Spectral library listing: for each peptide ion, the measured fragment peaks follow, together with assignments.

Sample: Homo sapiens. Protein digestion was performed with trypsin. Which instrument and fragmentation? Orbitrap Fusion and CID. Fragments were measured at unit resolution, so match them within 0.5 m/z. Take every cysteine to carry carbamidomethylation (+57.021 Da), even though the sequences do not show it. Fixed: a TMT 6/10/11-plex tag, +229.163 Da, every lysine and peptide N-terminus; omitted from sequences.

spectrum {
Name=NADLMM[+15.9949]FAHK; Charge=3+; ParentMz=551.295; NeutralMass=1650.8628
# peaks
mz 230.1 intensity 2; mz 257.2 intensity 5 y2²⁺
mz 360.1 intensity 3; mz 366.3 intensity 3 y4²⁺
mz 376.2 intensity 7 y1; mz 377.3 intensity 2 y1 isotope
mz 387.5 intensity 2; mz 393.6 intensity 2
mz 408.0 intensity 2; mz 439.8 intensity 2
mz 452.6 intensity 1; mz 461.4 intensity 7 b6²⁺
mz 469.1 intensity 2; mz 473.1 intensity 1
mz 484.2 intensity 2; mz 506.1 intensity 1
mz 513.3 intensity 10 y2; mz 514.2 intensity 2 y2 isotope
mz 523.9 intensity 2; mz 526.4 intensity 1
mz 528.7 intensity 1; mz 530.0 intensity 100 b3
mz 530.9 intensity 5 b3 isotope; mz 533.3 intensity 2
mz 534.8 intensity 1; mz 535.9 intensity 2
mz 537.8 intensity 2; mz 539.0 intensity 3
mz 541.0 intensity 1; mz 542.3 intensity 4
mz 543.6 intensity 1; mz 544.6 intensity 3
mz 545.4 intensity 14 p-H2O³⁺; mz 558.2 intensity 2
mz 561.9 intensity 4; mz 566.8 intensity 2
mz 583.3 intensity 1; mz 584.3 intensity 3 y3
mz 587.2 intensity 1; mz 589.7 intensity 9
mz 590.4 intensity 8; mz 601.2 intensity 1
mz 615.1 intensity 1; mz 625.0 intensity 1
mz 634.1 intensity 2; mz 638.9 intensity 4 b9²⁺
mz 643.3 intensity 3 b4; mz 644.3 intensity 1 b4 isotope
mz 646.5 intensity 2; mz 651.9 intensity 2
mz 678.8 intensity 7; mz 679.5 intensity 1
mz 683.0 intensity 2; mz 716.3 intensity 3
mz 731.3 intensity 2 y4; mz 735.2 intensity 2
mz 736.2 intensity 2; mz 748.2 intensity 1
mz 749.3 intensity 1; mz 774.3 intensity 4 b5
mz 775.2 intensity 2 b5 isotope; mz 857.5 intensity 2
mz 921.4 intensity 4 b6; mz 1139.6 intensity 1
}
Confidence: 0.98

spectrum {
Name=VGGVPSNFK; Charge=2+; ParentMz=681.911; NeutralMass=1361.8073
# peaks
mz 230.1 intensity 16; mz 301.2 intensity 7 a1
mz 329.2 intensity 10 b1; mz 376.3 intensity 14 y1
mz 386.3 intensity 10 b2; mz 442.2 intensity 8
mz 443.2 intensity 22 b3; mz 499.5 intensity 9
mz 513.2 intensity 7; mz 514.3 intensity 29 a4
mz 523.2 intensity 8 y2; mz 530.3 intensity 5
mz 542.3 intensity 66 b4; mz 573.0 intensity 16
mz 600.3 intensity 6; mz 608.7 intensity 7
mz 629.8 intensity 7; mz 631.3 intensity 5
mz 649.7 intensity 33; mz 650.8 intensity 10
mz 652.1 intensity 5; mz 658.5 intensity 12
mz 660.1 intensity 6; mz 662.8 intensity 6
mz 664.1 intensity 13; mz 664.8 intensity 12
mz 666.9 intensity 17; mz 669.7 intensity 10
mz 671.4 intensity 6; mz 673.1 intensity 31 p-H2O²⁺
mz 675.5 intensity 11; mz 698.7 intensity 5
mz 707.3 intensity 7 y4-NH3; mz 722.3 intensity 10
mz 724.2 intensity 6; mz 726.9 intensity 8
mz 747.5 intensity 7; mz 748.6 intensity 27
mz 749.3 intensity 15; mz 758.2 intensity 8
mz 769.1 intensity 7; mz 804.2 intensity 5
mz 809.6 intensity 7; mz 811.9 intensity 7
mz 821.4 intensity 100 y5; mz 822.6 intensity 9 y5 isotope
mz 828.2 intensity 7; mz 840.1 intensity 6
mz 872.1 intensity 9; mz 898.7 intensity 15
mz 899.5 intensity 8; mz 907.7 intensity 8
mz 935.9 intensity 6; mz 943.7 intensity 23
mz 944.6 intensity 20; mz 959.3 intensity 5
mz 977.4 intensity 6 y7; mz 987.4 intensity 9 b8
mz 1034.5 intensity 32 y8; mz 1133.6 intensity 6
mz 1205.6 intensity 22; mz 1206.8 intensity 11
mz 1207.7 intensity 19; mz 1208.6 intensity 14
}
Confidence: 0.99